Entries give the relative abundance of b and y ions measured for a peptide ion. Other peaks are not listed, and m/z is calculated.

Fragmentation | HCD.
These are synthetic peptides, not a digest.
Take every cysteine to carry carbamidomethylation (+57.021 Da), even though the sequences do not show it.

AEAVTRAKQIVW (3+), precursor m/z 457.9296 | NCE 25
201.087: 2957 <b2>
205.097: 1544 <y1>
272.124: 524 <b3>
304.166: 572 <y2>
371.193: 83 <b4>
478.270: 198 <b9++>
501.298: 367 <y8++>
534.812: 560 <b10++>
545.308: 32 <y4>
550.832: 1186 <y9++>
584.346: 846 <b11++>
586.351: 10000 <y10++>
628.341: 78 <b6>
650.872: 2520 <y11++>
699.378: 87 <b7>
827.473: 110 <b8>
955.532: 45 <b9>
1001.589: 44 <y8>

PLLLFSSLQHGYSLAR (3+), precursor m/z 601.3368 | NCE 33
175.119: 1449 <y1>
211.144: 10000 <b2>
324.228: 4243 <b3>
402.212: 2256 <y7++>
437.312: 582 <b4>
446.272: 929 <y4>
566.299: 1509 <y10++>
609.336: 912 <y5>
609.815: 3584 <y11++>
666.357: 4451 <y6>
683.349: 6802 <y12++>
739.891: 6494 <y13++>
796.433: 7280 <y14++>
803.416: 4512 <y7>
852.975: 1603 <y15++>
931.474: 2666 <y8>
1044.558: 742 <y9>
1131.591: 845 <y10>
1218.623: 1039 <y11>
1365.691: 1086 <y12>

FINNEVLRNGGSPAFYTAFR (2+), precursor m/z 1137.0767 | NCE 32
175.119: 9600 <y1>
261.160: 2145 <b2>
322.187: 1577 <y2>
375.203: 1274 <b3>
393.224: 1470 <y3>
494.272: 1604 <y4>
618.288: 2444 <b5>
657.336: 3584 <y5>
735.378: 1445 <b14++>
778.902: 1727 <y14++>
828.436: 8110 <y15++>
972.494: 5991 <y8>
986.542: 3010 <b8>
1059.526: 1769 <y9>
1116.547: 2169 <y10>
1173.569: 6709 <y11>
1287.612: 10000 <y12>
1301.660: 5571 <b12>
1469.750: 2971 <b14>
1616.818: 3469 <b15>
1779.881: 2837 <b16>

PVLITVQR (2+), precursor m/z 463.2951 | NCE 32
175.119: 1217 <y1>
197.128: 4976 <b2>
303.178: 221 <y2>
310.213: 1954 <b3>
402.246: 417 <y3>
503.294: 2878 <y4>
616.378: 3972 <y5>
729.462: 10000 <y6>
828.530: 2166 <y7>

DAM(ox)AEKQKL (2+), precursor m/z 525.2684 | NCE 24
187.071: 1254 <b2>
260.197: 2106 <y2>
334.107: 2639 <b3>
405.144: 1312 <b4>
432.236: 4746 <y7++>
459.721: 10000 <b8++>
467.755: 6855 <y8++>
516.350: 2177 <y4>
534.186: 2534 <b5>
662.281: 1057 <b6>
716.430: 2196 <y6>
790.340: 3838 <b7>

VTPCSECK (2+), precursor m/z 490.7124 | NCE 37
147.113: 3660 <y1>
307.143: 4880 <y2>
390.654: 4441 <y6++>
523.218: 3032 <y4>
683.249: 4590 <y5>
780.302: 10000 <y6>

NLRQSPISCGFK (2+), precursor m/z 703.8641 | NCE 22
147.113: 6313 <y1>
294.181: 3062 <y2>
351.203: 4724 <y3>
511.233: 5635 <y4>
557.277: 4028 <b10++>
598.265: 10000 <y5>
599.326: 3857 <b5>
808.402: 6206 <y7>
809.463: 9395 <b7>
895.434: 4556 <y8>
896.495: 5132 <b8>
1056.526: 4329 <b9>
1113.547: 7471 <b10>
1260.615: 9043 <b11>